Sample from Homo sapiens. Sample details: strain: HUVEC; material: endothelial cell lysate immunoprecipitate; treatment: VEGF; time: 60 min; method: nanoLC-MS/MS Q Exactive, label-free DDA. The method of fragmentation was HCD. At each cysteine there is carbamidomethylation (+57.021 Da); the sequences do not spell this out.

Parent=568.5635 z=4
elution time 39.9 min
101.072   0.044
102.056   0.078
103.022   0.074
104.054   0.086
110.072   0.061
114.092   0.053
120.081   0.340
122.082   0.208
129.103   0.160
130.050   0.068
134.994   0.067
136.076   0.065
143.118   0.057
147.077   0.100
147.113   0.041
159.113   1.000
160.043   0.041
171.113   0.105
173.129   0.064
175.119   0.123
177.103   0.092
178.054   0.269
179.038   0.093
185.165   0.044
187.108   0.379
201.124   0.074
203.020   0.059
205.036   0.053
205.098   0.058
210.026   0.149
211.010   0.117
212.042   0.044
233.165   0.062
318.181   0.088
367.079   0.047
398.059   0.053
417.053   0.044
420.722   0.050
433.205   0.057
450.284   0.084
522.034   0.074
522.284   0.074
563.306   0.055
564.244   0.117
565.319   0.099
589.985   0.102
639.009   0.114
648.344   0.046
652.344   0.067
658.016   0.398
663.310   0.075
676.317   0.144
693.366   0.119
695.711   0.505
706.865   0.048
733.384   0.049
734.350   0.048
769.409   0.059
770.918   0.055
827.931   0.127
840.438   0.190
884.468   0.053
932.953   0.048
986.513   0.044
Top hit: SVIGFIDKNKDTLFQDFKR
Assignment confidence: 99%
Precursor mass error: +8.3 ppm | Intensity explained: 57% | Bonds covered: 9 of 18 | Measured neutral mass: 2270.225 Da | Order taken from the database: S1-V2, D7-L13, Q15-D16, F17-K18
Ion assignments:
101.072   0.044 [Q immonium]
102.056   0.078 [?]
103.022   0.074 [?]
104.054   0.086 [?]
110.072   0.061 [?]
114.092   0.053 [?]
120.081   0.340 [F immonium]
122.082   0.208 [?]
129.103   0.160 [?]
130.050   0.068 [?]
134.994   0.067 [?]
136.076   0.065 [?]
143.118   0.057 [internal-IG-CO]
147.077   0.100 [?]
147.113   0.041 [?]
159.113   1.000 [a2]
160.043   0.041 [?]
171.113   0.105 [internal-IG]
173.129   0.064 [?]
175.119   0.123 [y1]
177.103   0.092 [internal-GF-CO]
178.054   0.269 [?]
179.038   0.093 [?]
185.165   0.044 [?]
187.108   0.379 [b2]
201.124   0.074 [?]
203.020   0.059 [?]
205.036   0.053 [?]
205.098   0.058 [internal-GF]
210.026   0.149 [?]
211.010   0.117 [?]
212.042   0.044 [?]
233.165   0.062 [?]
318.181   0.088 [internal-IGF]
367.079   0.047 [?]
398.059   0.053 [?]
417.053   0.044 [?]
420.722   0.050 [y6 2+]
433.205   0.057 [?]
450.284   0.084 [y3]
522.034   0.074 [y17 4+]
522.284   0.074 [y17 4+ isotope]
563.306   0.055 [?]
564.244   0.117 [?]
565.319   0.099 [?]
589.985   0.102 [y14 3+]
639.009   0.114 [y15 3+]
648.344   0.046 [?]
652.344   0.067 [?]
658.016   0.398 [y16 3+]
663.310   0.075 [?]
676.317   0.144 [?]
693.366   0.119 [y5]
695.711   0.505 [y17 3+]
706.865   0.048 [?]
733.384   0.049 [?]
734.350   0.048 [?]
769.409   0.059 [?]
770.918   0.055 [?]
827.931   0.127 [y13 2+]
840.438   0.190 [y6]
884.468   0.053 [y14 2+]
932.953   0.048 [?]
986.513   0.044 [y16 2+]